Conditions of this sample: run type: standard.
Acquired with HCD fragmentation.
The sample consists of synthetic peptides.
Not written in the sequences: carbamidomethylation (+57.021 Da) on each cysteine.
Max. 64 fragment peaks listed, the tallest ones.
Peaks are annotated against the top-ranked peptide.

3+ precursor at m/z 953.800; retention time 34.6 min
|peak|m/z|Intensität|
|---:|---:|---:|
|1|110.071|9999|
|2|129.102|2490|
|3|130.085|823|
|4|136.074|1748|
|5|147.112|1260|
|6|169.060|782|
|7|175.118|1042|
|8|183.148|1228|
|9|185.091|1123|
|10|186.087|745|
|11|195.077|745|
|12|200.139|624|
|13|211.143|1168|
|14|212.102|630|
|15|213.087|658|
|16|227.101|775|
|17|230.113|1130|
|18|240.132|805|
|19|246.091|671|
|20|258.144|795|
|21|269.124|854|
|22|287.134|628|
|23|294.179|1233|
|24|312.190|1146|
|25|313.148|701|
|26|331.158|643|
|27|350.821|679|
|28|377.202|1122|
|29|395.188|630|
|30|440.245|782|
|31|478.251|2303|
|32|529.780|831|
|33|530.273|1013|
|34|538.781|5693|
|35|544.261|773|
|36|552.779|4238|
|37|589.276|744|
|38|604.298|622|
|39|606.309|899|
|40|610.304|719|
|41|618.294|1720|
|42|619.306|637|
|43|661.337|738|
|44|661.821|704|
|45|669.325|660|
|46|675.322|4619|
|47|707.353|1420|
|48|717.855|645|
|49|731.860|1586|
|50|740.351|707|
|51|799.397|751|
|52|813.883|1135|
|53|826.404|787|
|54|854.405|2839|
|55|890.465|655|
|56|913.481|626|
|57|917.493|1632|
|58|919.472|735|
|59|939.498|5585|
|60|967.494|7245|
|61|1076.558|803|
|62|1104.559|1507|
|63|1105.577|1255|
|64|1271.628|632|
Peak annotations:
  110.071 Imm-H
  967.494 b9+
  939.498 a9+
  675.322 b12++
  552.779 b10++
  854.405 b8+
  129.102 y1-H2O+
  478.251 y4+
  136.074 Imm-Y
  618.294 b11++
  917.493 y8+
  731.860 b13++
  1104.559 b10+
  707.353 y6+
  147.112 y1+
  1105.577 y10+
  294.179 internal PLT-H2O
  183.148 internal PL-CO
  211.143 internal PL
  312.190 internal PLT
  230.113 internal TQ
  185.091 internal SP
  377.202 y3+
  606.309 y5+
  269.124 b3-H2O+
  130.085 y1-NH3+
  1076.558 a10+
  258.144 y2-H2O+
  169.060 b2-NH3+
  227.101 internal EP
  544.261 b10-NH3++
  186.087 b2+
  589.276 y5-NH3+
  313.148 internal TQT-H2O
  246.091 internal MN
  669.325 b6+
  331.158 internal TQT
  212.102 internal TQ-H2O
  287.134 b3+
Best hit: ANTEPRANLHMNLYETSPLTQTTEK
Chance of being right: 0.99
Modified residues: none; Calculated mass: 2858.3869 Da; Cleavages seen: 16 of 24; Precursor neutral mass: 2858.378 Da